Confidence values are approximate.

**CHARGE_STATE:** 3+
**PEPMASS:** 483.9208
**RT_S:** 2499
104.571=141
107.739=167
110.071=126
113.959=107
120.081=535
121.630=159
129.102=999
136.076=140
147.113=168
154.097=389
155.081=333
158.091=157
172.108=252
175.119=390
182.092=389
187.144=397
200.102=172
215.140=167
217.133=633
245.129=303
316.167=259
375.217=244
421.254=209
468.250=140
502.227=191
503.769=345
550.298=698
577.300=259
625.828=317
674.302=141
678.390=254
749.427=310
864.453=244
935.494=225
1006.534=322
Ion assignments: 120.081 [immonium F]; 158.091 [y1-NH3]; 172.108 [a2]; 175.119 [y1]; 182.092 [b2-H2O]; 200.102 [b2]; 217.133 [internal PF-CO]; 245.129 [internal PF]; 316.167 [internal APF]; 375.217 [y6++]; 421.254 [y3]; 468.250 [y8++]; 502.227 [internal PFAAD]; 503.769 [y9++]; 550.298 [y4]; 577.300 [y10++]; 625.828 [y11++]; 678.390 [y5]; 749.427 [y6]; 864.453 [y7]; 935.494 [y8]; 1006.534 [y9]
Best match: QAPFAADAKEFVR
How sure: 0.99
Close rivals: n/a
Chemical formula: C66H100N18O19
Calculated mass: 1448.7412 Da
Precursor error: -0.4 ppm
Matched intensity: 67%
Bond coverage: 10 of 12
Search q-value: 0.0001
From protein: Probable endonuclease LCL3 (ASPBRDRAFT_124683, A0A1L9ULF2)
Location: 361-373
Organism: Aspergillus brasiliensis
Measured neutral mass: 1448.741 Da
Order taken from the database: Q1-A2, F11-V12

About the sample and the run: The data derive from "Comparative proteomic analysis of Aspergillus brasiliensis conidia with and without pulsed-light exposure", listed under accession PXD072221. Source species: Aspergillus brasiliensis CBS 101740. Experimental condition: strain: CBS 101740; material: conidia; treatment: untreated control; dose: 0 J/cm2. The protein sample was treated with trypsin for digestion. Acquisition instrument: Q Exactive HF.